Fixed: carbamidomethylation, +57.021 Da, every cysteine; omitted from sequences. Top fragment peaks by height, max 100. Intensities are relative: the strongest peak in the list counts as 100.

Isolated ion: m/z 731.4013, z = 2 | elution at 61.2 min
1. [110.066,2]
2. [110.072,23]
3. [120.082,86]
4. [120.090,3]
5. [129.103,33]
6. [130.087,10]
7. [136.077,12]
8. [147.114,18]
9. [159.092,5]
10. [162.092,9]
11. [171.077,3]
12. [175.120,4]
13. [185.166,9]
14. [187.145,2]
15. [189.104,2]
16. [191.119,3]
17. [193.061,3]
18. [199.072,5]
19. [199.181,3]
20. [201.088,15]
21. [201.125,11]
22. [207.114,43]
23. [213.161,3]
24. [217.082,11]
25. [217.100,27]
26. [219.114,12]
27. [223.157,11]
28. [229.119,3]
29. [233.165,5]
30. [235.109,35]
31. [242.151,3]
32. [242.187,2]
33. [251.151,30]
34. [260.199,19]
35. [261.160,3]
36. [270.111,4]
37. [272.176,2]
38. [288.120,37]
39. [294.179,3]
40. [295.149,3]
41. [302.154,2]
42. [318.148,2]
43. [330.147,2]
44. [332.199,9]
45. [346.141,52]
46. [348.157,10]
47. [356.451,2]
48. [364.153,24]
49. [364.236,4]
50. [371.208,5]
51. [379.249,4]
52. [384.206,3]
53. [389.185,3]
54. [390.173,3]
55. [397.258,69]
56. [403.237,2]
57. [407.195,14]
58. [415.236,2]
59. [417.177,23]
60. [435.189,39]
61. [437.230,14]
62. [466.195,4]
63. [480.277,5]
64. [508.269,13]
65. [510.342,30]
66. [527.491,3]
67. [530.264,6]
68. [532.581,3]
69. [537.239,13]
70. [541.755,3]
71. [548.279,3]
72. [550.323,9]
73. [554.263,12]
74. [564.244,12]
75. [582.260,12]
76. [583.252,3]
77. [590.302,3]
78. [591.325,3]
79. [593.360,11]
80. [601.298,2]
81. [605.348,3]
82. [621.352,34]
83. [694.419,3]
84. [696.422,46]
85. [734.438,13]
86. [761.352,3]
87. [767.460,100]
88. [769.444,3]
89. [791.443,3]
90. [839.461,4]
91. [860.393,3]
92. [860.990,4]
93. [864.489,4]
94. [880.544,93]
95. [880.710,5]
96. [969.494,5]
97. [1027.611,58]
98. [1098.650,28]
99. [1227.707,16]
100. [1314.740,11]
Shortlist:
1. FSEAFIAWIHIK (prob. 99%)
Calculated monoisotopic mass: 1460.7816 Da
Explained intensity: 81%
Cleavages seen: 11 of 11
Taxon: Homo sapiens
Peak assignments: y1 147.11 | y2 260.20 | y3 397.26 | y4 510.34 | y5 696.42 | y6 767.46 | y7 880.54 | y8 1027.61 | y9 1098.65 | y11 1314.74 | b2 235.11 | b3 364.15 | b4 435.19 | b5 582.26 | y1-H2O 129.10 | y1-NH3 130.09 | y2-H2O 242.19 | y3-H2O 379.25 | y10-H2O++ 605.35 | b2-H2O 217.10 | b3-H2O 346.14 | b4-H2O 417.18 | b5-H2O 564.24 | a2 207.11 | a4 407.20 | a5 554.26 | internal AF-CO 191.12 | internal SE-H2O 199.07 | internal EA 201.09 | internal SE 217.08 | internal AF 219.11 | internal IH-CO 223.16 | internal FI-CO 233.17 | internal IH 251.15 | internal FI 261.16 | internal SEA-H2O 270.11 | internal SEA 288.12 | internal EAF-H2O 330.15 | internal AFI 332.20 | internal EAF 348.16 | internal IHI 364.24 | internal IAW 371.21 | internal AFIA 403.24 | internal WIH 437.23 | internal AWIH 508.27 | imm(H) 110.07 | imm(F) 120.08 | imm(W) 159.09

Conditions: Derived from Homo sapiens. Fragmentation = HCD.